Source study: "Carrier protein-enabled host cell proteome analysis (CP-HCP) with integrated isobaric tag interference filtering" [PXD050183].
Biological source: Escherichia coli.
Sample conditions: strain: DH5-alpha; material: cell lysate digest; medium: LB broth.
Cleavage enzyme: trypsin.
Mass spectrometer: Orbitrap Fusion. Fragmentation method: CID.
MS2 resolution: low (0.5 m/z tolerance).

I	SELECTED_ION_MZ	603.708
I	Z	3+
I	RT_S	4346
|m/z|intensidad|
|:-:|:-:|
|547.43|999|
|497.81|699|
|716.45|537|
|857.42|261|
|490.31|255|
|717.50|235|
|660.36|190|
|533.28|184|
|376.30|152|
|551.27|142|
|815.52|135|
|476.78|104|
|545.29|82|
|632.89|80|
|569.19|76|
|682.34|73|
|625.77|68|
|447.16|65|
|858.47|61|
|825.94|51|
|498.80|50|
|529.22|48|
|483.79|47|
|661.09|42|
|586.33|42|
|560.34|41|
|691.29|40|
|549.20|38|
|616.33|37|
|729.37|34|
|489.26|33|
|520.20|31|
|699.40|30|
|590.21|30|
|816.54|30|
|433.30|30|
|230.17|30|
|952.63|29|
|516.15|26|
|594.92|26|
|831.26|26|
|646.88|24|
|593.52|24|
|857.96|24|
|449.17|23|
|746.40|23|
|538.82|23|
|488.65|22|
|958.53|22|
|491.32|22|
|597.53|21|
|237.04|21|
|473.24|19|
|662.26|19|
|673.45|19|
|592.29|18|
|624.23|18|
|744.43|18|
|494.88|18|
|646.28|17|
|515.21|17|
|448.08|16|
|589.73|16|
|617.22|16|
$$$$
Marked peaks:
376.30	y1 +K[+229.1629]
490.31	y2 +N
716.45	y4 +LI
815.52	y5 +V
952.63	y6 +H
476.78	y6^2
632.89	y9^2 +ALQ
545.29	b3 +[+229.1629]-SID
616.33	b4 +A
729.37	b5 +L
857.42	b6 +Q
497.81	b7^2 +H
547.43	b8^2 +V
660.36	b10^2 +LI
586.33	y3-17
699.40	y4-17
491.32	y2 M+1
617.22	b4 M+1
816.54	y5 M+1
Hits: {"[+229.1629]-SIDALQHVLINK[+229.1629]": "99%"}
Modified residues: a TMT 6/10/11-plex tag on the N-terminus and a TMT 6/10/11-plex tag on K12 | Calculated monoisotopic mass: 1808.0926 Da | Explained intensity: 66% | Bond coverage: 8 of 11 | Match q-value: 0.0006 | Protein match: Regulatory protein AsnC (asnC, P0ACI8) | Taxon: Escherichia coli | Precursor neutral mass: 1808.102 Da